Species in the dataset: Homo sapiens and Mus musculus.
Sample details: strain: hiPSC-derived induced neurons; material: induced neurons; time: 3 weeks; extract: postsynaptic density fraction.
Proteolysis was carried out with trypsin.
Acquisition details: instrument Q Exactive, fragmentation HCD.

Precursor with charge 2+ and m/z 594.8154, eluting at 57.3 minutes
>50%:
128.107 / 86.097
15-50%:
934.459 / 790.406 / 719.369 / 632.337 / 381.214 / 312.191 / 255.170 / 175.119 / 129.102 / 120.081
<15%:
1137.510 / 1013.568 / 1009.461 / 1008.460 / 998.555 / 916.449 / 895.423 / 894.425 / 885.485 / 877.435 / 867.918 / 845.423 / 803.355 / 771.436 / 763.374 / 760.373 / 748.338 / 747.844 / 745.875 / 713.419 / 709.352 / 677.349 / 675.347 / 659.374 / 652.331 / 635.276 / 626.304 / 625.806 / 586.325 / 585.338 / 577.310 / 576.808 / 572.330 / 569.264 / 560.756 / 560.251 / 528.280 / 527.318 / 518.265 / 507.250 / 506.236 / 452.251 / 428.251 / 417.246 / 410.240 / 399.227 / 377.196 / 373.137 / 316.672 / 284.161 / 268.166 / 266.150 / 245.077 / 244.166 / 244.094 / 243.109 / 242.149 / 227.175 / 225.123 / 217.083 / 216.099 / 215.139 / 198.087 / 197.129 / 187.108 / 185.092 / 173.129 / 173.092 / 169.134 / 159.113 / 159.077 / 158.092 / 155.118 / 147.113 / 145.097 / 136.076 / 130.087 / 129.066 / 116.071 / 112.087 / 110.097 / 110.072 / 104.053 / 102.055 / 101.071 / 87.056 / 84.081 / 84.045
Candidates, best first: {"[Formyl]-LLGSASPSSSVR": 0.85}
Mods: formylation on the N-terminus; Chemical formula: C49H85N15O19; Theoretical neutral mass: 1187.6146 Da; Error: +1.4 ppm; Share of listed intensity explained: 44%; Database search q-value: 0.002; Source protein: Peripherin (PRPH, P41219); Measured neutral mass: 1187.616 Da; Order not shown by the fragments: L1-L2, P7-V11
Identified fragments: L/I immonium 86.097, R-NH3 immonium 112.087, y_1-NH3 158.092, internal SA 159.077, internal SV-CO 159.113, y_1 175.119, internal SP 185.092, internal SV 187.108, internal GSA-H2O 198.087, internal GSA 216.099, a_2 227.175, b_2 255.170, b_3 312.191, y_6++ 316.672, b_4-H2O 381.214, b_4 399.227, b_5-H2O 452.251, y_6 632.337, y_7 719.369, y_8 790.406, y_9 877.435, y_10-H2O 916.449, y_10 934.459